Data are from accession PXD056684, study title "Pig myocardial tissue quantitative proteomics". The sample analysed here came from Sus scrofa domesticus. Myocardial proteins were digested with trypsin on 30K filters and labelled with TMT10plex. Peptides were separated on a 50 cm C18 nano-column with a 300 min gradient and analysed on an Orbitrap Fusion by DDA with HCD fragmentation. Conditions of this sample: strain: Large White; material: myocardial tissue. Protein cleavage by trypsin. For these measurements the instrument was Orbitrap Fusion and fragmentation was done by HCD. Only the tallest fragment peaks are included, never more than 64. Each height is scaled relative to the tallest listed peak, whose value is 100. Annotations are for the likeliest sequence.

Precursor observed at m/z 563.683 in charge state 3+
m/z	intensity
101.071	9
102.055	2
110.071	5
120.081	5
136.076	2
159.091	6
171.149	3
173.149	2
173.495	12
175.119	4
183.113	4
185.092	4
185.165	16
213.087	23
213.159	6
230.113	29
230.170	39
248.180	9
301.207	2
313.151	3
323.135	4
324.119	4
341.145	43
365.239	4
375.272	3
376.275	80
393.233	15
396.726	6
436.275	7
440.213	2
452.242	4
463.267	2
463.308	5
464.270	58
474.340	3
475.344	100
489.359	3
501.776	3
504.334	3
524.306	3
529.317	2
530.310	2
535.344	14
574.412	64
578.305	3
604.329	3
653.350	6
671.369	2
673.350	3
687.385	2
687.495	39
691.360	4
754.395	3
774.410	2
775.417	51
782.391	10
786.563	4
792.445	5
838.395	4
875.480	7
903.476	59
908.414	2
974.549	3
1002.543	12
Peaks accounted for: 475.344 y2, 376.275 y1, 574.412 y3, 903.476 b6, 464.270 b2, 775.417 b5, 341.145 internal PDQ, 230.170 tag ion, 687.495 y4, 213.087 internal PD, 185.165 internal VL-CO, 393.233 b1, 535.344 a3, 1002.543 b7, 101.071 immonium Q, 875.480 a6, 436.275 a2, 213.159 internal VL, 185.092 internal PD-CO, 786.563 y5, 365.239 a1, 974.549 a7, 136.076 immonium Y, 440.213 internal VPDQ
Hits: {"[TMT6plex]-YAVPDQVLVVK[TMT6plex]": 0.99}
Modifications: a TMT 6/10/11-plex tag on the N-terminus and a TMT 6/10/11-plex tag on K11
Matched intensity: 79%
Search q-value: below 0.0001
Observed mass: 1688.027 Da